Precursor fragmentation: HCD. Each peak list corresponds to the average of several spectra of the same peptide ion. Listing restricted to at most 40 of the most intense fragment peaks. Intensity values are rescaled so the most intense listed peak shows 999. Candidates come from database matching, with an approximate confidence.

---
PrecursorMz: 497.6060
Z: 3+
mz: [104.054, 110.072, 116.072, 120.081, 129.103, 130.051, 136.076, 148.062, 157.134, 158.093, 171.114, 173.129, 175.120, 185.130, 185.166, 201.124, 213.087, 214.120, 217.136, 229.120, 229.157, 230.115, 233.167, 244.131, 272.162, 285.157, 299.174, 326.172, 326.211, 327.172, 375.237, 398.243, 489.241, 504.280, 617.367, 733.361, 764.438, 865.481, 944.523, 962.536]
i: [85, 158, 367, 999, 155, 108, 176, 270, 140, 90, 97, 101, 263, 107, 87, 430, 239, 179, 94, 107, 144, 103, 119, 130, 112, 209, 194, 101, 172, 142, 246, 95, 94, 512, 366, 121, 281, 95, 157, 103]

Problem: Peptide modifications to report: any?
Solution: No.

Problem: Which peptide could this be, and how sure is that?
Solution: VNAIMPTFIETVR
Chance of being right: 0.99

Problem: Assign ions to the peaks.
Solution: 120.081 (F immonium), 504.280 (y4), 201.124 (internal-TV), 617.367 (y5), 764.438 (y6), 175.120 (y1), 375.237 (y3), 285.157 (b3), 299.174 (internal-NAI), 214.120 (b2), 944.523 (y8-H2O), 157.134 (internal-AI-CO), 244.131 (y4-NH3 2+), 185.130 (internal-AI), 962.536 (y8), 173.129 (internal-TV-CO), 398.243 (b4), 865.481 (y7), 158.093 (y1-NH3), 104.054 (M immonium)

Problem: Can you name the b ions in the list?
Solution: b2, b3 and b4.

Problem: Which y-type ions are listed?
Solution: y1, y3, y4, y5, y6, y7 and y8.

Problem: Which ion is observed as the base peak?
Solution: The ion at m/z 120.081 is F immonium, corresponding to the immonium ion of phenylalanine.